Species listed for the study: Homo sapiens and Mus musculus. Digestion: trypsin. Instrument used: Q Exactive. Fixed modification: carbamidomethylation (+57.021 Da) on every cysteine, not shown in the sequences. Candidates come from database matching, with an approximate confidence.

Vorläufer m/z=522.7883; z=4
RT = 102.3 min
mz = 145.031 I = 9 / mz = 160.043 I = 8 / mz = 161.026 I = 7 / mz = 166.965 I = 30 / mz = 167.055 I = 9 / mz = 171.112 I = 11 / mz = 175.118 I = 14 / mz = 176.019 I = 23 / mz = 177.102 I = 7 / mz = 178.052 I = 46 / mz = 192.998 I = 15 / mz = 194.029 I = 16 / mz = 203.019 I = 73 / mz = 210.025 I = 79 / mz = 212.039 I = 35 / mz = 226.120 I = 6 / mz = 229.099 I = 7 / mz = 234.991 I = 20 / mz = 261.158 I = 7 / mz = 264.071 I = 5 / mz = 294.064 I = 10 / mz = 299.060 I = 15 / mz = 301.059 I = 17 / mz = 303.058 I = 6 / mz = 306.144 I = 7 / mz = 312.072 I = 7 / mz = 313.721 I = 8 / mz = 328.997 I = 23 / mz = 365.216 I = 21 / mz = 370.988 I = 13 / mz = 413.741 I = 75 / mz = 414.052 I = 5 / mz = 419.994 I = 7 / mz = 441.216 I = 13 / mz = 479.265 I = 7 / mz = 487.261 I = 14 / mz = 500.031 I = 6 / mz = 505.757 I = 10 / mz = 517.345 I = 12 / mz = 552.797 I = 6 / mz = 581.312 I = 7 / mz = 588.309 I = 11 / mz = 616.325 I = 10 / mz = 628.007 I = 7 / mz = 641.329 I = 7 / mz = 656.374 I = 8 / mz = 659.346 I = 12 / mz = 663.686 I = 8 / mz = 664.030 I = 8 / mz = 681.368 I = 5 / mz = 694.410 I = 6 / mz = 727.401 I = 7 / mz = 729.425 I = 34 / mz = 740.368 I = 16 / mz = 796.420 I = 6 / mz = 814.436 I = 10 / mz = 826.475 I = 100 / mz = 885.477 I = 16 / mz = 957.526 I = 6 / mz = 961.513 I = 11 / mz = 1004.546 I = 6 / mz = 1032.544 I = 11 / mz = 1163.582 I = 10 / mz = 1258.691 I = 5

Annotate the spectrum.
171.112 → b2
175.118 → y1
306.144 → internal TGF
365.216 → y6^2
413.741 → b8^2
479.265 → y8^2
517.345 → y4
552.797 → y9^2
581.312 → y10^2
663.686 → y18^3
729.425 → y6
826.475 → b8
957.526 → y8

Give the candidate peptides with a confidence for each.
VALRTLGDTGFMPPDKITR
Posterior probability: 99%

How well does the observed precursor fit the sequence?
Theoretical m/z 522.7872; mass error +2.1 ppm.

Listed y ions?
y1, y4, y6, y8, y9, y10 and y18.

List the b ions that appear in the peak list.
b2 and b8.